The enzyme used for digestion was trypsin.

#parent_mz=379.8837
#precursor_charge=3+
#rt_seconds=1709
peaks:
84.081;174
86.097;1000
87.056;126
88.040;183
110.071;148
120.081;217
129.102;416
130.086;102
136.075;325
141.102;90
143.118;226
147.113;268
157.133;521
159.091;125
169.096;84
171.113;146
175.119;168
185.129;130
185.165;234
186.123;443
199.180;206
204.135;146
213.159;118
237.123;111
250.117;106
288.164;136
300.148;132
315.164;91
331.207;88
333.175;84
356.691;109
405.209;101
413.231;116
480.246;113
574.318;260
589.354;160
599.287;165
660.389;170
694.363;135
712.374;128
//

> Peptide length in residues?
Number of residues: 12.

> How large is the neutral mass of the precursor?
The calculation (m/z − 1.00728) × 3 returns 1136.629 Da.

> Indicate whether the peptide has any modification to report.
No modification to report.

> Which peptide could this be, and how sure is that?
NVVLLGHGGSGK (prob. 0.99)

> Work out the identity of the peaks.
84.081 [imm K-17] | 86.097 [imm L/I] | 87.056 [a1] | 110.071 [imm H] | 129.102 [y1-18] | 130.086 [y1-17] | 147.113 [y1] | 186.123 [a2] | 204.135 [y2] | 300.148 [y7(2+)] | 356.691 [y8(2+)] | 405.209 [y5] | 413.231 [y9(2+)] | 599.287 [y7] | 694.363 [y8-18] | 712.374 [y8]

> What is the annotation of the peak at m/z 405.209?
For m/z 405.209, the assignment is y5: the last 5 residues (GGSGK), charge 1+.

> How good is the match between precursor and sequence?
Compared with the calculated m/z (379.8840), the error amounts to -0.8 ppm.

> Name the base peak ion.
m/z 86.097, ion imm L/I, the immonium ion of leucine or isoleucine.

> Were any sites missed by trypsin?
None present.